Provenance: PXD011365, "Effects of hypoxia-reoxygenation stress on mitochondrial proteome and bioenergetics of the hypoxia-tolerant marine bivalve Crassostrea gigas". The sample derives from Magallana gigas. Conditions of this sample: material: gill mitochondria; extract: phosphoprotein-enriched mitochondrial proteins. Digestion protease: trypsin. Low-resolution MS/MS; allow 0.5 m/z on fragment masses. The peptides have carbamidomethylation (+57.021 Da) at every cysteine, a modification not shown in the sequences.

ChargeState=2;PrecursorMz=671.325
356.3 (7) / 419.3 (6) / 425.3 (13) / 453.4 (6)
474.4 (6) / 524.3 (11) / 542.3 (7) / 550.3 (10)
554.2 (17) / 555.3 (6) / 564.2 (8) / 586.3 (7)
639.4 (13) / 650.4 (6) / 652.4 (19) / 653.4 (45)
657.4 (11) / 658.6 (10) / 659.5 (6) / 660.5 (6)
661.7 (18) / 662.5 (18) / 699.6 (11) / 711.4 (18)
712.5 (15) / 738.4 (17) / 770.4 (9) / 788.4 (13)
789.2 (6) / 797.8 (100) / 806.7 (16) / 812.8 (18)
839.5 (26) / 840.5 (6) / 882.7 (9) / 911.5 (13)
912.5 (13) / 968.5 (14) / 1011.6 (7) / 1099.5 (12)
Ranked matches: {"ELMETALEFMK": "99%"}
PTMs: none | Elemental formula: C59H96N12O19S2 | Theoretical neutral mass: 1340.6356 Da | Intensity explained: 34% | Bonds covered: 6 of 10 | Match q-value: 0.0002 | Stretches of unproven order: E1-L2, A6-L7, F9-K11
Fragment annotation: b3-H2O at 356.3 | y3 at 425.3 | y9++ at 550.3 | y4 at 554.2 | y4 13C at 555.3 | b5-H2O at 586.3 | y5-NH3 at 650.4 | b6-H2O at 657.4 | precursor-H2O++ at 662.5 | y6 at 738.4 | b7-H2O at 770.4 | b7 at 788.4 | b7 13C at 789.2 | y7 at 839.5 | y7 13C at 840.5 | y8 at 968.5 | y9 at 1099.5